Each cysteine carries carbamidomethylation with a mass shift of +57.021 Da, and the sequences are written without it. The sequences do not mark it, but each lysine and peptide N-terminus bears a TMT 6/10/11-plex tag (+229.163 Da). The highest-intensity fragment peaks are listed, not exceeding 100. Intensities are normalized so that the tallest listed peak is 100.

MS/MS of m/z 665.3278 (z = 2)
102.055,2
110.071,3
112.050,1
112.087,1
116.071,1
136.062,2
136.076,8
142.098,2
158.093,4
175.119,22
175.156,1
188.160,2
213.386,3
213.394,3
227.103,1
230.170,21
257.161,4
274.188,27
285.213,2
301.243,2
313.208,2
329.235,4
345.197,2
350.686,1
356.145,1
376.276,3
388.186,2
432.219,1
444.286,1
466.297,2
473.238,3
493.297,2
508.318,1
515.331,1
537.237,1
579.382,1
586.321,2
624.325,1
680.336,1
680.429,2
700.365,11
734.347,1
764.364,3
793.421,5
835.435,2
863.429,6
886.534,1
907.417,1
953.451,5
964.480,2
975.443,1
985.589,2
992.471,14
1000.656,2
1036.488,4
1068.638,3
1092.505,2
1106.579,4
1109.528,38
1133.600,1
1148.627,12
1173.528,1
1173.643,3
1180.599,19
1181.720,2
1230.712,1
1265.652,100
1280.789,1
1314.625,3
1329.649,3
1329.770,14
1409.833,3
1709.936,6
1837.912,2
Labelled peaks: 175.12 = y1 +R; 274.19 = y2 +V; 680.34 = y5 +NYE; 793.42 = y6 +L; 953.45 = y7 +C; 537.24 = b2 +M[+15.9949]C; 764.36 = b4 +LN; 158.09 = y1-NH3; 257.16 = y2-NH3; 473.24 = b2-CH4SO; 586.32 = b3-CH4SO; 700.37 = b4-CH4SO; 863.43 = b5-CH4SO; 992.47 = b6-CH4SO; 1329.65 = precursor; 102.06 = immonium E; 112.09 = immonium R-NH3; 136.08 = immonium Y; 230.17 = whole tag
Peptide call: M[+15.9949]CLNYEVR, probability 0.99
Mods: oxidation on M1
Elemental formula: C53[13C]4H93N14[15N]O17S2
Calculated monoisotopic mass: 1328.6420 Da
Precursor mass error: -0.7 ppm
Intensity explained: 33%
Bond coverage: 6 of 7
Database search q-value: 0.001
Protein match: Mucin-5AC (MUC5AC, P98088)
Taxon: Homo sapiens
Observed mass: 1328.641 Da
Order not fixed by the main ion series: Y5-E6

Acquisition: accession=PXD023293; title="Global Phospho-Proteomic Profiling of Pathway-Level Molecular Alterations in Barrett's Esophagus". The sample was taken from Homo sapiens. Experimental condition: material: esophageal biopsy; multiplexed: Barrett's esophagus, paired adjacent normal and non-Barrett's control biopsies. Peptides were generated by digestion with trypsin. Spectra were acquired on Q Exactive HF-X. The peak lists were processed by MaxQuant, which moves fragments of known charge to their 1+ m/z.